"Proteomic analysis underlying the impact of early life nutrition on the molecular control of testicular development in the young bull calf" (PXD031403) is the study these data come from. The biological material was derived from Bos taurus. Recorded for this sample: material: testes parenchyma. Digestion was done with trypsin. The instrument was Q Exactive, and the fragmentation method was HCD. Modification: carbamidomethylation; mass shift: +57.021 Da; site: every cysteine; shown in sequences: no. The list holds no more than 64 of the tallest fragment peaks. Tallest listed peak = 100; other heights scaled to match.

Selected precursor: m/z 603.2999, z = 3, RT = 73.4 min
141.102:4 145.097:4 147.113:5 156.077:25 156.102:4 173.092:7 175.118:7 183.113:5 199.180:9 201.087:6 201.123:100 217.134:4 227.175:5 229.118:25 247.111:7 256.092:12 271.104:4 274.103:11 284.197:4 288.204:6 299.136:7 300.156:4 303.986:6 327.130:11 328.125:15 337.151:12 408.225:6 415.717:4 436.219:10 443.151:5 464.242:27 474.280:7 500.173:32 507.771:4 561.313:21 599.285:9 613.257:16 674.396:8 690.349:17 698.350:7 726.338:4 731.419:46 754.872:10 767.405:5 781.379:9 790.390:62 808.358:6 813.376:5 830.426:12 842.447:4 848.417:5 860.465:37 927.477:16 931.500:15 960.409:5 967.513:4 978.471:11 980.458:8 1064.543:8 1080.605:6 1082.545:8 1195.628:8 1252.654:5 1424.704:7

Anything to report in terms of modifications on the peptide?
Modifications to report: none.

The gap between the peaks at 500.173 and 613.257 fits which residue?
Observed difference: 113.084. Matching residue: leucine or isoleucine (L/I). Residue mass: 113.084.

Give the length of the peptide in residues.
Peptide length = 17 residues.

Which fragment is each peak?
y1 156.077, y2 271.104, y3 328.125, y4 443.151, y5 500.173, y6 613.257, y7 726.338, y8 813.376, y13^2+ 690.349, y14^2+ 754.872, y15^2+ 790.390, b2 229.118, b3 300.156, b10 1082.545, b11 1195.628, y15-H2O^2+ 781.379, b10-H2O 1064.543, a2 201.123, int(AE-CO) 173.092, int(LL-CO) 199.180, int(AE) 201.087, int(LL) 227.175, int(LLG) 284.197

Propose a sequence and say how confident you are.
DIAEARPELSLLGDGDH, confident, 99%
Likely interfering peptide: GDTAEGLSWLR (2+), giving y1 175.118, b3 274.103, y2 288.204, y3 474.280, y4 561.313, y5 674.396, y6 731.419, y7 860.465, y8 931.500